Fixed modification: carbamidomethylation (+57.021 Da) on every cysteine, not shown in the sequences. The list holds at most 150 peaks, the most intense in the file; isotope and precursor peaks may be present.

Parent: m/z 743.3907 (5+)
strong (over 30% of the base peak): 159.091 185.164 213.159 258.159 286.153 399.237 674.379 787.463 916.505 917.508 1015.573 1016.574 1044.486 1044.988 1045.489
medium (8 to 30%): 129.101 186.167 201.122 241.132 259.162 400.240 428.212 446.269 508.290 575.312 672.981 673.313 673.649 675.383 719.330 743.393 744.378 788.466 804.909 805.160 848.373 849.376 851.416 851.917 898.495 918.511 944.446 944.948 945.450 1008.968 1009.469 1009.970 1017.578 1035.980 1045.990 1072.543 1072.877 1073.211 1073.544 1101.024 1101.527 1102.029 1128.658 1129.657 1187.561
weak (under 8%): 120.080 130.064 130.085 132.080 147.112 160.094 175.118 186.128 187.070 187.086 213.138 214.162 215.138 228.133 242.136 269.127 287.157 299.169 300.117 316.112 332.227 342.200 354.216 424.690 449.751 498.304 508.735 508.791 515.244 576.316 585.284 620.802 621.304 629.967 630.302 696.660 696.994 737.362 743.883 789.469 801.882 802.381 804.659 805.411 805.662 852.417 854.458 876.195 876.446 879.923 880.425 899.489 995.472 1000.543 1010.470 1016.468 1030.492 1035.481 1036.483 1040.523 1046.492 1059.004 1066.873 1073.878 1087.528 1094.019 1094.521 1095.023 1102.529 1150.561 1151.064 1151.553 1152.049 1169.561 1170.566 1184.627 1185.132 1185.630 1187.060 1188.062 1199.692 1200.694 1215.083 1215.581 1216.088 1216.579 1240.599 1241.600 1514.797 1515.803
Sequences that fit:
#1 LVWVPSDKSGFEPASLKEEVGEEAIVELVENGKK (prob. 99%)
PTMs: none | Molecular formula: C167H266N40O55 | Monoisotopic mass: 3711.9247 Da | Precursor error: -2.0 ppm | Explained intensity: 56% | Bond coverage: 15 of 33
Fragment ions: imm(F) 120.080 | y1-H2O 129.101 | y1-NH3 130.085 | y1 147.112 | imm(W) 159.091 | imm(W) 13C 160.094 | a2 185.164 | a2 13C 186.167 | internal GE 187.070 | internal SL 201.122 | b2 213.159 | b2 13C 214.162 | internal VW-CO 258.159 | internal VW-CO 13C 259.162 | internal VW 286.153 | internal VW 13C 287.157 | internal PSD 300.117 | internal GEE 316.112 | y3 332.227 | internal IVE 342.200 | b3 399.237 | b3 13C 400.240 | internal PSDK 428.212 | y4 446.269 | y8-H2O^2 449.751 | b4 498.304 | y9^2 508.290 | y9^2 13C 508.791 | internal PSDKS 515.244 | y5 575.312 | y5 13C 576.316 | y6 674.379 | y6 13C 675.383 | p^5 743.393 | y7 787.463 | y7 13C 788.466 | y7 13C2 789.469 | y8-H2O 898.495 | y8 916.505 | y8 13C 917.508 | y8 13C2 918.511 | y9 1015.573 | y9 13C 1016.574 | y9 13C2 1017.578 | y30^3 1072.543 | y30^3 13C 1072.877 | y30^3 13C2 1073.211 | y30^3 13C3 1073.544 | y10 1128.658 | y10 13C 1129.657 | y22^2 1184.627 | y22^2 13C 1185.132 | y22^2 13C2 1185.630 | y11 1199.692 | y11 13C 1200.694 | y14 1514.797 | y14 13C 1515.803

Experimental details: Sample: Homo sapiens. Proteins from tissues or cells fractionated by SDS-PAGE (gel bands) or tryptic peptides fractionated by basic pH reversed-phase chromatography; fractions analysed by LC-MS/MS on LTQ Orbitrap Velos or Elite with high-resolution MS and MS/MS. Sample details: clinical group: histologically normal; time: fetal; material: heart; extract: basic reversed-phase peptide fractionation; method: basic reversed-phase fractionation, LTQ Orbitrap Elite; fraction: 13. For digestion, trypsin was used. Fragmented by HCD.